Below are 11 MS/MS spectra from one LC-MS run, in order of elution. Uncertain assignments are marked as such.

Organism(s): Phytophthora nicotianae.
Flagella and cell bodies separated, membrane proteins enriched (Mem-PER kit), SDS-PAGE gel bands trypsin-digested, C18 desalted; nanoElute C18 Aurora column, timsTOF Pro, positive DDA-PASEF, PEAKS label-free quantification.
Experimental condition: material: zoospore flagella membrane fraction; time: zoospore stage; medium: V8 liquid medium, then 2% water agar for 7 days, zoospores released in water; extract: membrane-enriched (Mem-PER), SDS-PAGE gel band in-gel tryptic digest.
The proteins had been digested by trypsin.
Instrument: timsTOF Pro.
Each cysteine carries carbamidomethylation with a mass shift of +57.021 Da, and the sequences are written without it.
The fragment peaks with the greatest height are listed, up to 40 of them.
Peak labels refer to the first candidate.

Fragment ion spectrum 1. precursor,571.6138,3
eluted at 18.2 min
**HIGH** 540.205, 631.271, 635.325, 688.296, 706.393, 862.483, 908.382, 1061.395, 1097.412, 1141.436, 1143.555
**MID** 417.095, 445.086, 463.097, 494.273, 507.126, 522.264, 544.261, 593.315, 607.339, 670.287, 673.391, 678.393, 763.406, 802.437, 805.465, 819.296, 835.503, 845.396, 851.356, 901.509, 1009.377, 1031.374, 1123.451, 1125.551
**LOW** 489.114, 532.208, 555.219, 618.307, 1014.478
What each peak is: 688.296 y7, 908.382 y9, 706.393 b7, 862.483 b9, 631.271 y6, 851.356 y8, 522.264 b5, 805.465 b8, 678.393 a7, 670.287 y7-H2O, 494.273 a5
Possible peptides:
1) LDHGVLAVGYGSDN(-17.03)GQK | 0.25
2) LDHGVLAVGYGSDNGQ(-17.03)K | 0.15

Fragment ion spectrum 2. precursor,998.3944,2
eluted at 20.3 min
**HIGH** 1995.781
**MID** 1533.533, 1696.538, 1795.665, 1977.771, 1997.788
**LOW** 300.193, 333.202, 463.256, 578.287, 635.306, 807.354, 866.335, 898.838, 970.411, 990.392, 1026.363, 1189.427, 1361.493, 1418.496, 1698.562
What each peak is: no ion series assigned
Possible peptides: no confident match

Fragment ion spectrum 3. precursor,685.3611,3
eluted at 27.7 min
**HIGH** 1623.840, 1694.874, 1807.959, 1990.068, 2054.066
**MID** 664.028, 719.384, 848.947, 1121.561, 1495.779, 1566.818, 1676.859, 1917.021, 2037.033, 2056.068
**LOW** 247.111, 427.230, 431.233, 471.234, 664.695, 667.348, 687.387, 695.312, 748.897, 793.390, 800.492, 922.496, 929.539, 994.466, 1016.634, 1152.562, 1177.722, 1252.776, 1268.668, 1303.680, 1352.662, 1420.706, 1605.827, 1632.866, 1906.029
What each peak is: 1807.959 y18, 1694.874 y17, 1623.840 y16, 2054.066 p, 664.028 p-CH4SO+++, 1495.779 y14, 1566.818 y15, 1676.859 y17-H2O, 929.539 y8, 800.492 y7, 247.111 b2, 1605.827 y16-H2O, 431.233 b4
Possible peptides:
1) M(+15.99)VIAGAGAVDHSQ(+0.98)LVELAQK | 0.85
Chemical formula: C88H148N24O30S
Cleavages seen: 7 of 19
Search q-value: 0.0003
Organism: Phytophthora nicotianae

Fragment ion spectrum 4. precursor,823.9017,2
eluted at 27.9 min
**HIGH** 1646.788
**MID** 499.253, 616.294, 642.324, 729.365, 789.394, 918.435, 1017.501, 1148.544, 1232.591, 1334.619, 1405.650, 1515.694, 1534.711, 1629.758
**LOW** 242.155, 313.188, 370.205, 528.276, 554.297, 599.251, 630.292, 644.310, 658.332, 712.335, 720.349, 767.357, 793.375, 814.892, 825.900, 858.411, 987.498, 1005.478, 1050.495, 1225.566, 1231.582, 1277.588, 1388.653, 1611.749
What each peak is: 1646.788 p, 918.435 y8, 1405.650 y13, 789.394 y7, 1017.501 y9, 1148.544 y10, 1334.619 y12, 642.324 y6, 729.365 b7, 1515.694 y14-H2O, 499.253 b5, 630.292 b6, 858.411 b8, 814.892 p-H2O++, 767.357 y14++, 528.276 y5, 1277.588 y11, 1005.478 b9, 712.335 b7-NH3, 313.188 b3, 370.205 b4
Possible peptides:
1) IQAGEMVEFNN(-17.03)GNIK | 0.30
2) IQAGEMVEFNNGN(-17.03)IK | 0.30
3) IQAGEMVEFN(-17.03)NGNIK | 0.10

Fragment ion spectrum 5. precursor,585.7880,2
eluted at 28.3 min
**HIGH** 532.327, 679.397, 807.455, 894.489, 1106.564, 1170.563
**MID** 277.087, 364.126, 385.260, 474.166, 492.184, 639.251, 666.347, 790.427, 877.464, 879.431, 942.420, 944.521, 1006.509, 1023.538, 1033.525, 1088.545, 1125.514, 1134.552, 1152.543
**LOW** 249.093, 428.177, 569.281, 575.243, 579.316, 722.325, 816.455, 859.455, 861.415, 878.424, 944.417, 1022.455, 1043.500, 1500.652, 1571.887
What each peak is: 894.489 y7, 1170.563 p, 679.397 y5, 807.455 y6, 532.327 y4, 942.420 b7, 385.260 y3, 1023.538 y8, 877.464 y7-NH3, 492.184 b4, 790.427 y6-NH3, 1006.509 y8-NH3, 639.251 b5, 474.166 b4-H2O, 277.087 b2, 878.424 b7-CH4SO, 428.177 b4-CH4SO, 249.093 a2, 1022.455 b8-NH3
Possible peptides:
1) M(+15.99)ESQFFRPL | 0.99
Chemical formula: C53H79N13O15S
Cleavages seen: 7 of 8
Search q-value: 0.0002

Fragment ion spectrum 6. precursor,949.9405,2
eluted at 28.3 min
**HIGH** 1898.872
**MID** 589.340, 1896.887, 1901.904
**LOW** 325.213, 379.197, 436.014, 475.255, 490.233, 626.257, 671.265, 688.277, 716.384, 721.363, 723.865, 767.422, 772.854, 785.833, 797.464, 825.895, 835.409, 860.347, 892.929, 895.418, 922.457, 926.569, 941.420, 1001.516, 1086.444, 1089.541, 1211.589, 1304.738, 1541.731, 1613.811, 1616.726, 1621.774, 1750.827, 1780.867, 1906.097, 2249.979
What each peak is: 1898.872 p, 589.340 y5, 688.277 b6, 1211.589 y11, 941.420 p-NH3++, 835.409 y15++, 379.197 y3, 860.347 b8, 475.255 y4-NH3, 892.929 y16++, 1541.731 y14
Possible peptides:
1) NN(+0.98)QCGIATDATYPIMTK | 0.40
2) N(+0.98)NQCGIATDATYPIMTK | 0.20
3) NNQ(+0.98)CGIATDATYPIMTK | 0.15

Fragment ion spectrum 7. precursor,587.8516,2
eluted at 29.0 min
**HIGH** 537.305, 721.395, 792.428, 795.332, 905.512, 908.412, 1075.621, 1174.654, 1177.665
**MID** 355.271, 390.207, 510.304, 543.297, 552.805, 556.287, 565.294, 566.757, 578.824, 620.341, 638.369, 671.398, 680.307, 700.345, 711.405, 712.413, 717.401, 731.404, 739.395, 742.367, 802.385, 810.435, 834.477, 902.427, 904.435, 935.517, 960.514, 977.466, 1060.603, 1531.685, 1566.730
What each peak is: no ion series assigned
Possible peptides: not identified

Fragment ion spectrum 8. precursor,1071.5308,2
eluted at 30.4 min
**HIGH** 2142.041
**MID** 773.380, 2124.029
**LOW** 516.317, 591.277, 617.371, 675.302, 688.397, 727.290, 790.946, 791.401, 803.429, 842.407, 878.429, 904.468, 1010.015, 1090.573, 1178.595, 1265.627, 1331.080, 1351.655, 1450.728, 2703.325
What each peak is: 2142.041 p, 773.380 b7-H2O, 791.401 b7, 1351.655 y12, 904.468 y8, 1090.573 y9, 803.429 y7, 591.277 b5, 878.429 b8, 617.371 y5, 516.317 y4, 688.397 y6, 675.302 b6-NH3, 1450.728 y13
Possible peptides:
1) YAQ(+0.98)LNTVSSSWTDATLQQK | 0.65
2) YAQLN(+0.98)TVSSSWTDATLQQK | 0.30

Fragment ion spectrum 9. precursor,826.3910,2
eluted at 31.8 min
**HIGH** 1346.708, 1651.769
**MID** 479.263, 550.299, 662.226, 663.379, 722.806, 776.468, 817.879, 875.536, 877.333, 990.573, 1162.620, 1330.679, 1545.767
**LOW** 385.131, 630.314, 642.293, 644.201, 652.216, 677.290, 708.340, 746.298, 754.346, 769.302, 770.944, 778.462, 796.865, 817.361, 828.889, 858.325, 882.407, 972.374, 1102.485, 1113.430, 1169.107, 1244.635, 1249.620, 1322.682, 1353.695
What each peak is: 1651.769 p, 550.299 y5, 663.379 y6, 776.468 y7, 817.879 p-NH3++, 479.263 y4, 875.536 y8, 1162.620 y11, 990.573 y9, 1249.620 y12, 1102.485 b10, 644.201 b6-H2O
Possible peptides:
1) ECP(+15.99)SGDDVLLAFGQK | 0.45

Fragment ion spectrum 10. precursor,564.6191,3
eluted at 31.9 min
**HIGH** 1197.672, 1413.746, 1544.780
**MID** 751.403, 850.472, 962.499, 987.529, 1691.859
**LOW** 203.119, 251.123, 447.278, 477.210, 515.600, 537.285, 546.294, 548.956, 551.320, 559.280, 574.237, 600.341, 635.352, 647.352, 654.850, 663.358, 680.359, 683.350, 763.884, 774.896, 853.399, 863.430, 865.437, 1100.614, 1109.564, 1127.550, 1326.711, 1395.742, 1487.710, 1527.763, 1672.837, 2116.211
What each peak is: 1413.746 y13, 1544.780 y14, 1197.672 y11, 751.403 y7, 987.529 y9, 850.472 y8, 1691.859 p, 680.359 y6, 1326.711 y12, 551.320 y5, 1395.742 y13-H2O, 654.850 y12-H2O++, 763.884 y14-H2O++, 251.123 a2, 1527.763 y14-NH3, 647.352 internal-PLHVAE, 1100.614 y10, 574.237 b5-H2O, 515.600 y14+++
Possible peptides:
1) FMSQ(+0.98)PLHVAEVFTGK | 0.95
Chemical formula: C78H118N18O22S
Cleavages seen: 10 of 14
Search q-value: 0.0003

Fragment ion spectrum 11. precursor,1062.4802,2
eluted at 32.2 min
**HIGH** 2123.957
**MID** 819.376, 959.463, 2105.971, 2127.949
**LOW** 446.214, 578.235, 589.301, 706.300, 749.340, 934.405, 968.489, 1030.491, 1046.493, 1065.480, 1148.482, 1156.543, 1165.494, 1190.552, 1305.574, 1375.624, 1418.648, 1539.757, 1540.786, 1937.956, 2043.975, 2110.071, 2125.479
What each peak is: 2123.957 p, 959.463 y8, 819.376 b7, 1046.493 y9, 934.405 b8, 1305.574 y12, 1190.552 y11, 706.300 b6, 1148.482 b11-NH3, 578.235 b5, 589.301 y5, 1418.648 y13, 1375.624 b13, 1165.494 b11
Possible peptides:
1) AN(+0.98)M(+15.99)LMQLDGSSPICEDIGR | 0.60
2) ANM(+15.99)LMQ(+0.98)LDGSSPICEDIGR | 0.15